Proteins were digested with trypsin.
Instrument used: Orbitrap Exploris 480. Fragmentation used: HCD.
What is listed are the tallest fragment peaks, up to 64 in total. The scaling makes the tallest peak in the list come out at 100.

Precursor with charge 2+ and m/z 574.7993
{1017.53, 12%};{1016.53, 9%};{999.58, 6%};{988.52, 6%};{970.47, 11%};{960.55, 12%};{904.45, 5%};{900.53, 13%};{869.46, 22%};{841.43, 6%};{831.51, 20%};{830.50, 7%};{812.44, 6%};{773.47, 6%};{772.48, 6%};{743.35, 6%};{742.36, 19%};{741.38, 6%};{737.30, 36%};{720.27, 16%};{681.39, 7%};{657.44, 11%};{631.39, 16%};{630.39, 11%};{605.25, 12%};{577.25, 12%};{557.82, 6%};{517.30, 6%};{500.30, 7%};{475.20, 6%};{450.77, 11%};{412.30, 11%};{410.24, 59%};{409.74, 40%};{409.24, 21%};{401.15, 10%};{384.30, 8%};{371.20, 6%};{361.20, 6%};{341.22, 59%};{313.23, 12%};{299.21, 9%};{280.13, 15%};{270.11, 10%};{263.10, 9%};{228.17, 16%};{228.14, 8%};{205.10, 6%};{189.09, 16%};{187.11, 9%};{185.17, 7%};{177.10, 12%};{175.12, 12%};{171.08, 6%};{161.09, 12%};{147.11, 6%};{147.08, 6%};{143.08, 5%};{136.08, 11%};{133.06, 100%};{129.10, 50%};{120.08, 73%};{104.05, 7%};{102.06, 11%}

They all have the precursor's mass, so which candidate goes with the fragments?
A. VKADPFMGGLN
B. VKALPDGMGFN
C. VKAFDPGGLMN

B (VKALPDGMGFN). In terms of matched b and y ions, the counts are 4 for A, 10 for B and 4 for C.

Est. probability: 90%
Fragment assignments:
133.06	y1
280.13	y2
737.30	y7
228.17	b2
299.21	b3
412.30	b4
681.39	b7
812.44	b8
869.46	b9
1016.53	b10
263.10	y2-NH3
720.27	y7-NH3
384.30	a4
270.11	PDG internal
313.23	KAL internal
401.15	PDGM internal
605.25	PDGMGF internal
104.05	imm(M)
120.08	imm(F)